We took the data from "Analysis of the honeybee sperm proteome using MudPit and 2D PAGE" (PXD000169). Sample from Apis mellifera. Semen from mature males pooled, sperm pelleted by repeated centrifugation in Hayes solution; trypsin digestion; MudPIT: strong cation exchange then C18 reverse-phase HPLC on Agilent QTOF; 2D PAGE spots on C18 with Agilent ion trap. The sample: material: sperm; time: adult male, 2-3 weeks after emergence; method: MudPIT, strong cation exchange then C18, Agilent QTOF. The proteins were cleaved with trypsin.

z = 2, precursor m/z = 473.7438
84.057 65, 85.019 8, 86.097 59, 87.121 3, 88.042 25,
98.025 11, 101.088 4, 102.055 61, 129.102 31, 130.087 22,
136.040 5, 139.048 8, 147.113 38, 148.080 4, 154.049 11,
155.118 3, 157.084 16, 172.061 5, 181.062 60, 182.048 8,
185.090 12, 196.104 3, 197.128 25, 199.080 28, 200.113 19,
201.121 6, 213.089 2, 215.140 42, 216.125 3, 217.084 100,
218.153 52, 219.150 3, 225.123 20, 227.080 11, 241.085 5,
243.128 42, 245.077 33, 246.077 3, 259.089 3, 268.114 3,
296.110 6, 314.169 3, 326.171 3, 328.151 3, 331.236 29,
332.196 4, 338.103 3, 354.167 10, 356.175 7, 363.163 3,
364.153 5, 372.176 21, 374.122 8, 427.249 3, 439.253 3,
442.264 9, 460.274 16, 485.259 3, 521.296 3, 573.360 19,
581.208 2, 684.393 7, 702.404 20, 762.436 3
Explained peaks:
mz,ion
147.113,y1 +K
218.153,y2 +A
331.236,y3 +I
460.274,y4 +E
573.360,y5 +L
702.404,y6 +E
245.077,b2 +DE
374.122,b3 +E
129.102,y1-H2O
130.087,y1-NH3
201.121,y2-NH3
442.264,y4-H2O
684.393,y6-H2O
88.042,a1
217.084,a2
241.085,int. EE-H2O
259.089,int. EE
314.169,int. EIA
354.167,int. EEL-H2O
372.176,int. EEL
427.249,int. LEIA
485.259,int. ELEI
86.097,imm. L/I
102.055,imm. E
246.077,b2 isotope
Candidate sequences:
1) DEELEIAK - good
PTMs: none
Monoisotopic mass: 945.4655 Da
Precursor error: +8.0 ppm
Share of listed intensity explained: 56%
Organism: Apis mellifera
Termini: one end was not made by the enzyme